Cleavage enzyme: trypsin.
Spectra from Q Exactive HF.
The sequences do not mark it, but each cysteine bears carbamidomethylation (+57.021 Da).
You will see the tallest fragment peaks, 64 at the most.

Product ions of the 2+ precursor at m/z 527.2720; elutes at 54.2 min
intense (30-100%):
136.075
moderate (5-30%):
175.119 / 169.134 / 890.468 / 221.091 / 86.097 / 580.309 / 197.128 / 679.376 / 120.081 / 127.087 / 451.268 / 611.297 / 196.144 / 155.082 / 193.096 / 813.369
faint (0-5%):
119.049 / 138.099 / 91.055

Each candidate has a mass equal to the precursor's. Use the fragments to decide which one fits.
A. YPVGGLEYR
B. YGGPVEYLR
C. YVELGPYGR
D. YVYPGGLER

Answer: B
Number of matched b and y ions: 3 for A, 6 for B, 2 for C and 2 for D.

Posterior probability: 0.99
Assignments: y1 175.119, y3 451.268, y4 580.309, y5 679.376, y8 890.468, b2 221.091, a2 193.096, internal GP-CO 127.087, internal GP 155.082, internal PV-CO 169.134, internal PV 197.128, immonium L/I 86.097, immonium Y 136.075